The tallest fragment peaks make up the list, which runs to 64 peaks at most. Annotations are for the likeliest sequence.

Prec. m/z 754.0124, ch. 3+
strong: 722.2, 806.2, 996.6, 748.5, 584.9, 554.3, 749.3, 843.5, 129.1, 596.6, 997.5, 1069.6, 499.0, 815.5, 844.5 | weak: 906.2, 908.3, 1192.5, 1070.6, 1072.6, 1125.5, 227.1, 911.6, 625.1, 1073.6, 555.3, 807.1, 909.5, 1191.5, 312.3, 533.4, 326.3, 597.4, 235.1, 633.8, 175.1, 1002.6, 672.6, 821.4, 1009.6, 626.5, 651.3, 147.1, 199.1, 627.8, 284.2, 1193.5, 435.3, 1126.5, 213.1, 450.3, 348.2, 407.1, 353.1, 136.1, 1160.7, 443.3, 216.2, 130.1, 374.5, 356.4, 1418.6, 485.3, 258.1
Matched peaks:
parent-H2O+++ 748.5
b7+ 843.5
a1+ 129.1
y12++ 596.6
b9+ 1069.6
a7+ 815.5
b7+ 13C 844.5
y9+ 908.3
b9+ 13C 1070.6
y9+ 13C 909.5
y12+ 1191.5
y5+ 533.4
y1+ 175.1
y8+ 821.4
Top candidate: RTEQSQLPEPDASACNPSSSR (90%)
Modifications: none | Chemical formula: C89H146N30O37S | Precursor error: -1.4 ppm | Share of listed intensity explained: 27% | Cleavages seen: 6 of 20 | Protein match: Junctional cadherin 5-associated protein (Jcad, Q5DTX6) | Organism: Mus musculus | Observed mass: 2259.015 Da | Stretches of unproven order: R1-L7, P8-E9, P10-A12, A14-N16, P17-S20

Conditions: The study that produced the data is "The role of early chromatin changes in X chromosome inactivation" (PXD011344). Sample species: Mus musculus. Sample conditions: strain: TX1072 female embryonic stem cell line or derived clone; material: embryonic stem cell nuclear extract; extract: anti-FLAG immunoprecipitation, on-bead digest. Proteolysis: trypsin. Tandem mass spectra were obtained on Orbitrap Fusion by means of HCD fragmentation. Fragments were measured at unit resolution, so match them within 0.5 m/z.